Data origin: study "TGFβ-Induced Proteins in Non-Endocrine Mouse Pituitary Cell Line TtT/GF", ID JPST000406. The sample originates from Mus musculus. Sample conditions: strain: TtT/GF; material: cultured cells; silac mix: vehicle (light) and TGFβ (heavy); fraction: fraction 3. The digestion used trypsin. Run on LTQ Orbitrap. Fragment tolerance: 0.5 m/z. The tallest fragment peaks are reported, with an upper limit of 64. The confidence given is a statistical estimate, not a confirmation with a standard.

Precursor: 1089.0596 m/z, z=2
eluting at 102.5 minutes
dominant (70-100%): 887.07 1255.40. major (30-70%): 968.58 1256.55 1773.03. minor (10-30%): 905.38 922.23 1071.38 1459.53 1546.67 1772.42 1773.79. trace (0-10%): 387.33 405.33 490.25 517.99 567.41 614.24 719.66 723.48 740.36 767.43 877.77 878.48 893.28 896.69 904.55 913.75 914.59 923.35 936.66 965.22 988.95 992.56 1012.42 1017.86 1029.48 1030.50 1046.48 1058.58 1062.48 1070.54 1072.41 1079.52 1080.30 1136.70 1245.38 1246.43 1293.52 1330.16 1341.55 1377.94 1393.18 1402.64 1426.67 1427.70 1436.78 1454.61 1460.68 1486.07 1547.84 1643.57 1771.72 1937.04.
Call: QLYPESGFPEDFSILTTVK[Label:13C(6)], very high
Mods: a heavy SILAC label on K19
Chemical formula: C95[13C]6H151N21O32
Monoisotopic mass: 2176.1035 Da
Share of listed intensity explained: 65%
Backbone bonds with an ion: 10 of 18
Source protein: Collagen alpha-1(V) chain (Col5a1, O88207)
Location: 89-107
Neutral mass: 2176.105 Da
Fragment annotation: y5 at 567.41, y7 at 767.43, y8 at 914.59, y9 at 1029.48, y11 at 1255.40, y12 at 1402.64, y13 at 1459.53, y14 at 1546.67, y16 at 1773.03, y16(2+) at 887.07, y17(2+) at 968.58, b8 at 922.23, y9-NH3 at 1012.42, b5-NH3 at 614.24, b8-NH3 at 905.38, b11-H2O at 1245.38, b8+i at 923.35, y11+i at 1256.55, y13+i at 1460.68, y14+i at 1547.84